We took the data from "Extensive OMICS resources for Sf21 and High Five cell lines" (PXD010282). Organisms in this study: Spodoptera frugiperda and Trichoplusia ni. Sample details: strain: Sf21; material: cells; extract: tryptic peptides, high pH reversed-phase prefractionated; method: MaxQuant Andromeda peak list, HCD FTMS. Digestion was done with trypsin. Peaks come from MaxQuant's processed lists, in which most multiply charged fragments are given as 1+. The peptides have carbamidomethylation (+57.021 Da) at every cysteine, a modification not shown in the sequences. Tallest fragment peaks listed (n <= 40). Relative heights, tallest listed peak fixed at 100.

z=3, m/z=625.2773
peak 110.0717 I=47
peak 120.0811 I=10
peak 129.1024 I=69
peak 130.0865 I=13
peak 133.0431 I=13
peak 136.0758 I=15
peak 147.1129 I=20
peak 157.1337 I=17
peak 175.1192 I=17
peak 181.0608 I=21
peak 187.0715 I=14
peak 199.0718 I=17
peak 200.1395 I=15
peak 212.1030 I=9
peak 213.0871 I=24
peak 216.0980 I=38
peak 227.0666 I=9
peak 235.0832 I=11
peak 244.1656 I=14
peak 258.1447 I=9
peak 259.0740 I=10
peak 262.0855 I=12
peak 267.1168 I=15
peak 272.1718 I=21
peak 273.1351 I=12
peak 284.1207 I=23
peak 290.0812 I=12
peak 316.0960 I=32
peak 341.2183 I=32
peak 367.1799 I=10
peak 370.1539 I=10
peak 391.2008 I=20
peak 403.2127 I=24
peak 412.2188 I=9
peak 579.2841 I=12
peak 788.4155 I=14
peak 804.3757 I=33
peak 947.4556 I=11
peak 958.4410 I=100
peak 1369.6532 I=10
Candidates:
#1 SQCEPDAKPNTQDMPR (prob. 90%)
Chemical formula: C74H120N24O29S2; Monoisotopic mass: 1872.8094 Da; Mass error: +0.3 ppm; Cleavages seen: 6 of 15; Order not fixed by the main ion series: S1-Q2, C3-E4, P5-K8, P9-D13
Peak assignments: 133.04 immonium C(cam) | 175.12 y1 | 199.07 b2-NH3 | 216.10 b2 | 272.17 y2 | 403.21 y3 | 412.22 internal-PDAK | 958.44 y8 | 1369.65 y12